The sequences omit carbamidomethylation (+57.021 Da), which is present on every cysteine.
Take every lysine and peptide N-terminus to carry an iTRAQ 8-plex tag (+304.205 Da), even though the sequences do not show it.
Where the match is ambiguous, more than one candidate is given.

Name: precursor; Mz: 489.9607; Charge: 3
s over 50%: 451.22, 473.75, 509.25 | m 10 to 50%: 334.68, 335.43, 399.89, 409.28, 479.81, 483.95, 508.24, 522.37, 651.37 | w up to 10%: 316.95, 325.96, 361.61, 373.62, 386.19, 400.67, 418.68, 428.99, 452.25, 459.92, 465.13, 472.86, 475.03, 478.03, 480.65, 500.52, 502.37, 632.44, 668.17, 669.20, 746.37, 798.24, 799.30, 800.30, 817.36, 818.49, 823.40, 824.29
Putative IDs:
  EVVNAEAK - confident, 99%
Mass error: +3.3 ppm
Intensity explained: 65%
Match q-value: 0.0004
Species: Saccharomyces cerevisiae
Observed mass: 1466.860 Da
Identified fragments: b6^2 at 473.75, b7^2 at 509.25, y1 at 451.22, y2 at 522.37, b5^2 at 409.28, precursor-H2O^3 at 483.95, y3 at 651.37, y4^2 at 361.61, b4 at 746.37, b3 at 632.44, b5 at 817.36, y5^2 at 418.68, y1 13C at 452.25, b5 13C at 818.49

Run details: The origin of the sample is Saccharomyces cerevisiae. Protease: trypsin. MS/MS fragmentation: CID. Fragments were measured at unit resolution, so match them within 0.5 m/z.